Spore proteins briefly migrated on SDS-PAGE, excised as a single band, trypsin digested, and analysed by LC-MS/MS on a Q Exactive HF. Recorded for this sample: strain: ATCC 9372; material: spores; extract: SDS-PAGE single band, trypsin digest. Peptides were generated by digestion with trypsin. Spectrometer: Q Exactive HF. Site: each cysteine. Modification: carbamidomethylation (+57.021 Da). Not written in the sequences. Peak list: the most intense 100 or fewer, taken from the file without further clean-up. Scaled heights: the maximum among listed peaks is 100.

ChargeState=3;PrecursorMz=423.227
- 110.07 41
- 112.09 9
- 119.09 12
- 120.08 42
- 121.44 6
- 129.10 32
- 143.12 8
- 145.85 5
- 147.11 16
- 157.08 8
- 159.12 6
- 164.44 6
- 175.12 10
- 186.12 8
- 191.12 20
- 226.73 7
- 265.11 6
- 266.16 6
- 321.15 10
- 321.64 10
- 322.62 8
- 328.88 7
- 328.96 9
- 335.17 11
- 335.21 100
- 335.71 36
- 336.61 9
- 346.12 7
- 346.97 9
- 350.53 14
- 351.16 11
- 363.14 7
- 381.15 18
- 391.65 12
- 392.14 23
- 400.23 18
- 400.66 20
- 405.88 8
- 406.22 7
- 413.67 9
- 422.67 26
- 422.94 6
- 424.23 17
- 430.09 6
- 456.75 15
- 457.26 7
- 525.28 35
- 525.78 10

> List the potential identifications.
AFHQDIRPQR - high, 99%

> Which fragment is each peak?
335.21 y5++, 120.08 Imm-F, 110.07 Imm-H, 335.71 y5++ 13C, 525.28 y8++, 191.12 a2, 400.23 y3, 381.15 HQD internal, 456.75 y7++, 350.53 y8+++, 175.12 y1, 525.78 y8++ 13C, 112.09 Imm-R-NH3